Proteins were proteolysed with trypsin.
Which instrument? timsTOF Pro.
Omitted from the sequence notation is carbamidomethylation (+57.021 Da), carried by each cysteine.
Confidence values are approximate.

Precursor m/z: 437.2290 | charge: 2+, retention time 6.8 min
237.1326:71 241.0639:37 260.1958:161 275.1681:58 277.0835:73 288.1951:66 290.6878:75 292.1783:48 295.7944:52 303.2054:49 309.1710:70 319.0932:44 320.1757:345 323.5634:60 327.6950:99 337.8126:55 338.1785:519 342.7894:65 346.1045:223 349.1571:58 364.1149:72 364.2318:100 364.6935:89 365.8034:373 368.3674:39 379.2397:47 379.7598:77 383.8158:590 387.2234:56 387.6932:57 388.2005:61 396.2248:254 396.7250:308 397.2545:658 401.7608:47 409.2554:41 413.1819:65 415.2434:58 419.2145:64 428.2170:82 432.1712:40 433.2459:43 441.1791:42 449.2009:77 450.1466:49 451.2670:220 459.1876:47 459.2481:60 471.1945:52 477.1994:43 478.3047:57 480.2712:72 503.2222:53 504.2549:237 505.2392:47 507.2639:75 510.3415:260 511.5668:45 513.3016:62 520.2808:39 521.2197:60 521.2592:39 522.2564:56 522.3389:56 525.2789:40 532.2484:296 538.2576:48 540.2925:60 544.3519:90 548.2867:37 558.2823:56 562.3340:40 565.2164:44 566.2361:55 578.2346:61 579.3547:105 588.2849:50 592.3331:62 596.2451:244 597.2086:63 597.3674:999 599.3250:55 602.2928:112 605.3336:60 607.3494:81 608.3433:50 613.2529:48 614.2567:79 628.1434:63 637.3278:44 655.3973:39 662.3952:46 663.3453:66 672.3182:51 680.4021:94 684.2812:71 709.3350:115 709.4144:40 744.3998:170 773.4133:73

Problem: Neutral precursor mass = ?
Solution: 872.443 Da, found by subtracting 1.00728 from the m/z and multiplying the difference by 2.

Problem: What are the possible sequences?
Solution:
  EM(+15.99)SLHLK: 0.99

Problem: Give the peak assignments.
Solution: 260.1958 = y2; 277.0835 = b2; 338.1785 = internal-SLH; 346.1045 = b3-H2O; 364.1149 = b3; 364.2318 = internal-LHL; 379.2397 = y3-H2O; 397.2545 = y3; 428.2170 = precursor-H2O++; 449.2009 = a4; 451.2670 = internal-SLHL; 459.1876 = b4-H2O; 477.1994 = b4; 510.3415 = y4; 579.3547 = y5-H2O; 596.2451 = b5-H2O; 597.3674 = y5; 614.2567 = b5; 663.3453 = b6-CH4SO; 680.4021 = y6-CH4SO; 709.3350 = b6-H2O; 744.3998 = y6

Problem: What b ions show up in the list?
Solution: b2, b3, b4 and b5.

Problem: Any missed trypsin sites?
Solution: No missed sites.

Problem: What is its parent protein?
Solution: NACHT domain-containing protein (A0A3Q1MRD1), residues 383 to 389.

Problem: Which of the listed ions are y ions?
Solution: y2, y3, y4, y5 and y6.